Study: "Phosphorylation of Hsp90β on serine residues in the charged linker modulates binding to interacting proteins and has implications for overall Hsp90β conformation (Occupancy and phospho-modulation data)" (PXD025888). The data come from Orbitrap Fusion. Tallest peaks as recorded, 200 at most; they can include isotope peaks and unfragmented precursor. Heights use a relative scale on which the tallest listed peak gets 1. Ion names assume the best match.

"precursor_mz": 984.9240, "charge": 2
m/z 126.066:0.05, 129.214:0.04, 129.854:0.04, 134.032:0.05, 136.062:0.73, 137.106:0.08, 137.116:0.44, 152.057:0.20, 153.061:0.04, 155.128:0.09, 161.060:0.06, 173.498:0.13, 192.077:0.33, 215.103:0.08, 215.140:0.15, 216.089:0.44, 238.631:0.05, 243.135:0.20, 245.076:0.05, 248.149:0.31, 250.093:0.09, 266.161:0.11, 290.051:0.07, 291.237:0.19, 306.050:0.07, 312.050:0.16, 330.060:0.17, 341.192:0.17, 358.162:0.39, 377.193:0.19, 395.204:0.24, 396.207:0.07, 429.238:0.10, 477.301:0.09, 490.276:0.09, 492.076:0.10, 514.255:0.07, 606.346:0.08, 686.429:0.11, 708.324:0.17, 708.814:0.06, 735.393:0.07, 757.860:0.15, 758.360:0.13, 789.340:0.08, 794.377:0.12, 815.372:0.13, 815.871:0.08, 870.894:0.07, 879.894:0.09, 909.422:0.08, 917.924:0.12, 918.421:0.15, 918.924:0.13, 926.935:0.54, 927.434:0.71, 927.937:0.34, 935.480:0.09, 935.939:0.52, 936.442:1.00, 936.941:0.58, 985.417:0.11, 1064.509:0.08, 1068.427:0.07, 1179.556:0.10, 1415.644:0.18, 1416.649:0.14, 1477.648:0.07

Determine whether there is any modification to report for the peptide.
Yes. Modification entry: a heavy SILAC label on K2, phosphorylation on S5, a heavy SILAC label on K13 and a heavy SILAC label on K16.

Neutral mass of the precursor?
1967.833 Da, found by subtracting 1.00728 from the m/z and multiplying the difference by 2.

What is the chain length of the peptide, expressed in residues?
It has 16 residues.

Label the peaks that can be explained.
p-H3PO4^2+ isotope 936.442, p-H3PO4^2+ 2nd isotope 936.941, p-H3PO4^2+ 935.939, y1-H2O 137.116, b2-H2O 248.149, b3 395.204, b3-H2O 377.193, y3 341.192, b14-H3PO4^2+ 794.377, b2 266.161, y10 1179.556, y1 155.128, y4 477.301, y8 935.480, b4-H2O 490.276, y9 1064.509, y5 606.346, y6 735.393, b3 isotope 396.207

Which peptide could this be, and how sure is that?
EK[Label:13C(6)15N(2)]EIS[Phospho]DDEAEEEK[Label:13C(6)15N(2)]GEK[Label:13C(6)15N(2)] [confident, 99%]

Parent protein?
Heat shock protein HSP 90-beta (HSP90AB1, P08238), residues 222 to 237.

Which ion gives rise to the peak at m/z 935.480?
The signal at m/z 935.480 is annotated y8: the last 8 residues (AEEEKGEK), charge 1+.

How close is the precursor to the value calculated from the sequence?
The theoretical m/z is 984.9228, which gives an error of +1.2 ppm.